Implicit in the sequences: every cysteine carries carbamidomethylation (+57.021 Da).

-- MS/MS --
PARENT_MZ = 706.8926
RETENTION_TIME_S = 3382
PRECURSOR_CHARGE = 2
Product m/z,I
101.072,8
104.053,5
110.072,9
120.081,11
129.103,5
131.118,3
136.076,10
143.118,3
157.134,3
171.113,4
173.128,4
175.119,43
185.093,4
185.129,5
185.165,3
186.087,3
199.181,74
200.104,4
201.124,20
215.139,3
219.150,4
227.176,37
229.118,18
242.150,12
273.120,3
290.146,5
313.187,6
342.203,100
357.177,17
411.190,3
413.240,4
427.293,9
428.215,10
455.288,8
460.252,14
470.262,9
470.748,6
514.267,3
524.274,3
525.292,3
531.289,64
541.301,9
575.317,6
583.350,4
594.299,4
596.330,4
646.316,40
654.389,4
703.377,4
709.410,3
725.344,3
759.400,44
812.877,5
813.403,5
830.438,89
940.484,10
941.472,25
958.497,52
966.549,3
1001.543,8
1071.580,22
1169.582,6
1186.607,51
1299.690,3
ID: LLDLQALDAGLDR
How sure: 0.99
PTMs: none
Monoisotopic mass: 1411.7671 Da
Precursor error: +2.5 ppm
Matched intensity: 87%
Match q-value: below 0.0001
From protein: Uncharacterized protein (FRAAL2220, Q0RNL7)
Precursor neutral mass: 1411.771 Da
Order taken from the database: G10-L11
Peak assignments: Q immonium 101.072; int. GL-CO 143.118; int. AL-CO 157.134; int. GL 171.113; y1 175.119; int. AL 185.129; a2 199.181; int. QA 200.104; int. LD-CO 201.124; b2 227.176; int. LD 229.118; int. LQ 242.150; y2-NH3 273.120; y2 290.146; int. LQA 313.187; b3 342.203; int. DLQ 357.177; a4 427.293; int. DLQA 428.215; b4 455.288; y4 460.252; int. LDLQ 470.262; y9-H2O^2 470.748; y5-NH3 514.267; y5 531.289; b5 583.350; y6 646.316; b6 654.389; y7 759.400; y8-NH3 813.403; y8 830.438; y9-H2O 940.484; y9-NH3 941.472; y9 958.497; y10 1071.580; y11-NH3 1169.582; y11 1186.607; y12 1299.690

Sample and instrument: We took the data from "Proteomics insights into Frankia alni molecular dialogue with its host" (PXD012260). This one is from Frankia alni ACN14a. Recorded for this sample: strain: ACN14a. Enzyme: trypsin. These spectra were measured on Q Exactive.